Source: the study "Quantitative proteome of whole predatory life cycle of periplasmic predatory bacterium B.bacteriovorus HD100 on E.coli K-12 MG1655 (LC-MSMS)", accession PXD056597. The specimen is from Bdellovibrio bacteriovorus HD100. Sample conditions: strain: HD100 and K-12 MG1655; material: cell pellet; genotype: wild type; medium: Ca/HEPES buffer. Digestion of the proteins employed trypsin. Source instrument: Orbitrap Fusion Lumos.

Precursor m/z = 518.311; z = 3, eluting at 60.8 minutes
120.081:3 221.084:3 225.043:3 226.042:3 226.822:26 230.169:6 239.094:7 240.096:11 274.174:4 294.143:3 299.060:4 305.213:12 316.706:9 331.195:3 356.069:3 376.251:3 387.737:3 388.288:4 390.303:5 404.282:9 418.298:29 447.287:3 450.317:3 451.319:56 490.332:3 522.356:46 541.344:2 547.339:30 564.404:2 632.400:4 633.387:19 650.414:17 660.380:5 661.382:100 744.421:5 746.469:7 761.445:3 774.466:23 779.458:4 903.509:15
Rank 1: [TMTpro]-LENLEQAK[TMTpro]
Confidence: 99%
Molecular formula: C56[13C]14H119N13[15N]4O21
Calculated monoisotopic mass: 1551.9118 Da
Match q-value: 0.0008
From protein: DNA repair protein RecN (recN, Q6MII4)
Position in protein: 277-284
Protein's organism: Bdellovibrio bacteriovorus
Measured neutral mass: 1551.911 Da
Residues the ladder does not order: none
Ions assigned:
m/z 451.319: y1+
m/z 522.356: y2+
m/z 650.414: y3+
m/z 779.458: y4+
m/z 418.298: b1+
m/z 547.339: b2+
m/z 661.382: b3+
m/z 774.466: b4+
m/z 903.509: b5+
m/z 632.400: y3-H2O+
m/z 761.445: y4-H2O+
m/z 390.303: a1+
m/z 633.387: a3+
m/z 746.469: a4+
m/z 305.213: tag ion